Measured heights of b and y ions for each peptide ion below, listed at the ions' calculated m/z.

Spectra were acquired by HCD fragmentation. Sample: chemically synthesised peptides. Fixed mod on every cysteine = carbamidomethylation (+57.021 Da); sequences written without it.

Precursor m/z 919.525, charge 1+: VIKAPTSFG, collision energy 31
213.16: 10 b(2)
223.11: 7 y(2)
310.14: 10 y(3)
341.25: 9 b(3)
411.19: 5 y(4)
412.29: 70 b(4)
508.24: 100 y(5)
509.34: 3 b(5)
579.28: 35 y(6)
697.42: 4 b(7)
707.37: 27 y(7)
820.46: 4 y(8)
844.49: 4 b(8)

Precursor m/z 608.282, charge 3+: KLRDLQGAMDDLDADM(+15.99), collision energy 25
166.05: 65 y(1)
281.08: 45 y(2)
352.12: 10 y(3)
377.73: 3 b(6)^2
441.76: 4 b(8)^2
467.14: 5 y(4)
507.28: 6 b(9)^2
513.31: 2 b(4)
564.80: 8 b(10)^2
622.31: 29 b(11)^2
678.85: 24 b(12)^2
736.36: 74 b(13)^2
754.46: 5 b(6)
771.88: 47 b(14)^2
829.40: 100 b(15)^2
882.52: 3 b(8)

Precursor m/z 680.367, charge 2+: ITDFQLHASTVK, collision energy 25
147.11: 25 y(1)
215.14: 25 b(2)
330.17: 25 b(3)
434.26: 25 y(4)
505.30: 25 y(5)
515.79: 38 y(9)^2
573.30: 75 y(10)^2
605.29: 25 b(5)
623.82: 100 y(11)^2
642.36: 62 y(6)
755.44: 50 y(7)
855.44: 12 b(7)
883.50: 38 y(8)
1030.57: 25 y(9)
1145.59: 50 y(10)

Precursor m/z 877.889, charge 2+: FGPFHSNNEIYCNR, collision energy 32
175.12: 9 y(1)
205.10: 2 b(2)
289.16: 6 y(2)
302.15: 12 b(3)
449.19: 13 y(3)
586.28: 26 b(5)
612.26: 25 y(4)
653.78: 49 y(10)^2
673.31: 9 b(6)
725.34: 19 y(5)
727.32: 3 y(11)^2
775.84: 36 y(12)^2
787.35: 3 b(7)
804.35: 26 y(13)^2
854.38: 10 y(6)
901.40: 2 b(8)
968.43: 15 y(7)
1030.44: 10 b(9)
1082.47: 33 y(8)
1143.52: 6 b(10)
1169.50: 100 y(9)
1306.59: 42 b(11)
1453.63: 12 y(11)
1550.68: 2 y(12)

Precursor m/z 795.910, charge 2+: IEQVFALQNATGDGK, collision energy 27
147.11: 5 y(1)
204.13: 5 y(2)
243.13: 30 b(2)
319.16: 5 y(3)
371.19: 76 b(3)
376.18: 16 y(4)
470.26: 29 b(4)
477.23: 16 y(5)
548.27: 9 y(6)
561.28: 3 y(11)^2
617.33: 11 b(5)
662.31: 31 y(7)
674.85: 12 y(13)^2
688.37: 17 b(6)
739.37: 3 y(14)^2
790.37: 35 y(8)
801.45: 12 b(7)
903.45: 52 y(9)
929.51: 4 b(8)
974.49: 65 y(10)
1114.59: 4 b(10)
1121.56: 100 y(11)
1220.63: 28 y(12)
1348.69: 10 y(13)

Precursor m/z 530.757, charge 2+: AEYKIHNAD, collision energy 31
134.04: 12 y(1)
201.09: 94 b(2)
205.08: 20 y(2)
319.12: 22 y(3)
371.70: 36 b(6)^2
428.72: 100 b(7)^2
430.72: 52 y(7)^2
456.18: 76 y(4)
464.24: 25 b(8)^2
569.27: 45 y(5)
605.33: 15 b(5)
697.36: 60 y(6)
742.39: 38 b(6)
860.43: 100 y(7)

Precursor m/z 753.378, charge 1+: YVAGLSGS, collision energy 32
106.05: 7 y(1)
163.07: 10 y(2)
250.10: 73 y(3)
263.14: 100 b(2)
334.18: 48 b(3)
391.20: 77 b(4)
420.21: 11 y(5)
491.25: 23 y(6)
504.28: 28 b(5)

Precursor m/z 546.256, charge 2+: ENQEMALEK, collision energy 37
147.11: 87 y(1)
244.09: 7 b(2)
276.16: 81 y(2)
389.24: 61 y(3)
460.28: 100 y(4)
591.32: 89 y(5)
720.36: 51 y(6)
848.42: 19 y(7)

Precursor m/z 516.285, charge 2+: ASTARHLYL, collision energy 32
132.10: 6 y(1)
159.08: 8 b(2)
295.17: 40 y(2)
312.66: 28 b(6)^2
369.21: 48 b(7)^2
437.25: 15 y(7)^2
450.74: 20 b(8)^2
480.77: 11 y(8)^2
487.26: 23 b(5)
545.31: 2 y(4)
624.32: 100 b(6)
701.41: 8 y(5)
737.41: 59 b(7)
772.45: 15 y(6)
873.49: 28 y(7)
900.47: 7 b(8)
960.53: 9 y(8)

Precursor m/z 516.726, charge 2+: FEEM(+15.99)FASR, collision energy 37
175.12: 33 y(1)
262.15: 40 y(2)
277.12: 62 b(2)
314.15: 9 y(5)^2
333.19: 57 y(3)
406.16: 14 b(3)
443.19: 3 y(7)^2
480.26: 100 y(4)
553.20: 2 b(4)
627.29: 24 y(5)
756.33: 43 y(6)
885.38: 17 y(7)

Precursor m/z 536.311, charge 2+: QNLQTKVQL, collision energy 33
132.10: 39 y(1)
243.11: 70 b(2)
260.16: 47 y(2)
356.19: 40 b(3)
357.20: 9 b(6)^2
358.72: 2 y(6)^2
359.23: 18 y(3)
406.73: 11 b(7)^2
415.26: 4 y(7)^2
470.76: 36 b(8)^2
484.25: 8 b(4)
487.32: 45 y(4)
588.37: 100 y(5)
713.39: 4 b(6)
716.43: 60 y(6)
812.46: 30 b(7)
829.51: 46 y(7)
940.52: 4 b(8)
943.56: 15 y(8)

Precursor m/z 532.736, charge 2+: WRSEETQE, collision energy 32
148.06: 61 y(1)
276.12: 8 y(2)
343.19: 10 b(2)
344.66: 6 b(5)^2
377.17: 6 y(3)
395.18: 10 b(6)^2
506.21: 6 y(4)
559.26: 27 b(4)
688.30: 100 b(5)
789.35: 60 b(6)
917.41: 42 b(7)

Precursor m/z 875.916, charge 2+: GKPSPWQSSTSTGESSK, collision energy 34
147.11: 18 y(1)
186.12: 33 b(2)
234.14: 21 y(2)
283.18: 9 b(3)
321.18: 49 y(3)
370.21: 17 b(4)
450.22: 7 y(4)
507.24: 28 y(5)
608.29: 20 y(6)
642.79: 10 y(12)^2
691.32: 76 y(13)^2
695.32: 23 y(7)
734.83: 10 y(14)^2
783.36: 44 y(15)^2
796.37: 24 y(8)
883.40: 34 y(9)
970.43: 100 y(10)
1098.49: 51 y(11)
1284.57: 20 y(12)
1381.62: 55 y(13)
1468.66: 15 y(14)
1565.71: 12 y(15)